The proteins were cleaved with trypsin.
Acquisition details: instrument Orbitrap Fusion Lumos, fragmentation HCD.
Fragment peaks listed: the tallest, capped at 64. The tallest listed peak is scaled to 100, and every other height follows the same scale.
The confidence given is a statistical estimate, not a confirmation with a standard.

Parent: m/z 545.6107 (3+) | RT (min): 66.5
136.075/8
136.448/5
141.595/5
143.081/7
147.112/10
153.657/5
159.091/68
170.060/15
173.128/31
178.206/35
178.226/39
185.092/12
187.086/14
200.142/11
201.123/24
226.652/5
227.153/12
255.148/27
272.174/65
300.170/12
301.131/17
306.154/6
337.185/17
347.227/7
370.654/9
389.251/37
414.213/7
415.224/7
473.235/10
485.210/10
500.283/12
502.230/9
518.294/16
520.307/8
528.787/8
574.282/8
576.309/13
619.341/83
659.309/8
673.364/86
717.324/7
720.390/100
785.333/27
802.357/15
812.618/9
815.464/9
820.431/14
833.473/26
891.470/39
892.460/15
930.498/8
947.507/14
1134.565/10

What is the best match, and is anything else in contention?
WISDWNLTTEK[GG]K (95%)

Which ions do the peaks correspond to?
720.39 (y5) | 619.34 (y4) | 159.09 (imm(W)) | 272.17 (a2) | 389.25 (y2) | 173.13 (internal-IS-28) | 785.33 (b6-17) | 833.47 (y6) | 201.12 (internal-IS) | 301.13 (internal-WN) | 518.29 (y3) | 802.36 (b6) | 947.51 (y7) | 500.28 (y3-18) | 300.17 (b2) | 473.24 (internal-TEK[GG]) | 147.11 (y1) | 815.46 (y6-18) | 502.23 (b4) | 930.50 (y7-17) | 574.28 (internal-TTEK[GG]) | 414.21 (internal-WNL)

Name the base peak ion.
The peak at m/z 720.390 belongs to y5, i.e. the last 5 residues (TTEKK), charge 1+.

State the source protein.
Eukaryotic translation initiation factor 3 subunit M (EIF3M, Q7L2H7), residues 150 to 161.

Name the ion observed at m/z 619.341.
What appears at m/z 619.341 is y4, namely the last 4 residues (TEKK), charge 1+.